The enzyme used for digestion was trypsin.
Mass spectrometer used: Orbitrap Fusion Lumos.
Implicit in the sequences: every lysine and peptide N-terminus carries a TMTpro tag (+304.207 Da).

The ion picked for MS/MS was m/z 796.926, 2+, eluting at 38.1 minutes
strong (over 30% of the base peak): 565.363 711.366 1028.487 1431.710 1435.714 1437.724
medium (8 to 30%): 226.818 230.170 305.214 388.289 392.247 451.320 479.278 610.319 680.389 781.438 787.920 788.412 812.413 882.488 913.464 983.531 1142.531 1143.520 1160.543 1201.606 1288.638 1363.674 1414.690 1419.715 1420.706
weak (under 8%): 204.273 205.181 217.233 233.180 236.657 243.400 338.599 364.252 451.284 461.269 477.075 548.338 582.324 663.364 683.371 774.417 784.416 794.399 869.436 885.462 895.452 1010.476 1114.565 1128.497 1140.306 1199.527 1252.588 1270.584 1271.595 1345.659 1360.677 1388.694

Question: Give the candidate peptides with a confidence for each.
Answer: SSMTTTDNK
Posterior probability: 0.99

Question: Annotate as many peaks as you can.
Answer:
y2: 565.363
b7: 1028.487
b4: 711.366
b1: 392.247
b3: 610.319
y6: 983.531
y5: 882.488
b2: 479.278
y1: 451.320
y4: 781.438
y3: 680.389
intact tag: 305.214
b8: 1142.531
b5: 812.413
precursor-H2O^2: 787.920
y8: 1201.606
b6: 913.464
precursor-NH3^2: 788.412
y7: 1114.565
a1: 364.252
b6-H2O: 895.452
a3: 582.324
a5: 784.416
y2-NH3: 548.338
b5-H2O: 794.399
a6: 885.462
a2: 451.284
b2-H2O: 461.269
b7-H2O: 1010.476
a4: 683.371
y3-NH3: 663.364

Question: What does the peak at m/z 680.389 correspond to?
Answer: Assignment for m/z 680.389: y3, i.e. the last 3 residues (DNK), charge 1+.

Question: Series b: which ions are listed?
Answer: b1, b2, b3, b4, b5, b6, b7 and b8.

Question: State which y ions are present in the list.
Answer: y1, y2, y3, y4, y5, y6, y7 and y8.

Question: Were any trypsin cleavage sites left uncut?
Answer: No.